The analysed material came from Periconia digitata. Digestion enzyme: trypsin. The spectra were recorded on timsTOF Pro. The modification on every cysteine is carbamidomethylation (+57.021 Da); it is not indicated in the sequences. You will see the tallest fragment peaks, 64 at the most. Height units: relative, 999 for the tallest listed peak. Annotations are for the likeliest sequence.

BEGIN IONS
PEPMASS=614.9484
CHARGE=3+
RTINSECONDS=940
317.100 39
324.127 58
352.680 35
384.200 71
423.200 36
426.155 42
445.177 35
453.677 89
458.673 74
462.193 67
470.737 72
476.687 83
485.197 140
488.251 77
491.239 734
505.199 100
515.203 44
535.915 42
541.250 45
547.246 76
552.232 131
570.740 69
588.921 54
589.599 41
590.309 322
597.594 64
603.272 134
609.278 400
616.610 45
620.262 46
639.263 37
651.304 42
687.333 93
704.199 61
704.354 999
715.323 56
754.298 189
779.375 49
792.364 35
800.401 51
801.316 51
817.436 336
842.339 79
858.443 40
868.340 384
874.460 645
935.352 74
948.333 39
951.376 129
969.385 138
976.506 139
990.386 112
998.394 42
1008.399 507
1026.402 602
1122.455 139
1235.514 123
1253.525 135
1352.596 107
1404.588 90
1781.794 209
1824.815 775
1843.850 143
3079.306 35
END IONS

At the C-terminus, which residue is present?
K = lysine.

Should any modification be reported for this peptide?
None to report.

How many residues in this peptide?
Peptide length = 18 residues.

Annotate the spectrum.
y5	491.239
y6 +V	590.309
y7 +N	704.354
y7^2	352.680
y8 +L	817.436
y9 +G	874.460
y10^2 +T	488.251
b3 +DAH	324.127
b4 +V	423.200
b5 +E	552.232
b6 +S	639.263
b7 +D	754.298
b8 +N	868.340
b9 +T	969.385
b9^2	485.197
b10 +G	1026.402
b12 +LN	1253.525
b13 +V	1352.596
y7-17	687.333
y8-17	800.401
b8-17^2	426.155
b9-18	951.376
b9-17^2	476.687
b10-18	1008.399
b10-17^2	505.199
b11-17	1122.455
b12-18	1235.514
parent-17^3	609.278

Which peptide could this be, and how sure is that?
DAHVESDNTGLNVSAADK
Estimated probability: 99%
Next best: n/a

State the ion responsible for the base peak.
The m/z 704.354 peak is y7, meaning the last 7 residues (NVSAADK), charge 1+.

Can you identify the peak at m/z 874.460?
m/z 874.460 = y9; the last 9 residues (GLNVSAADK), charge 1+.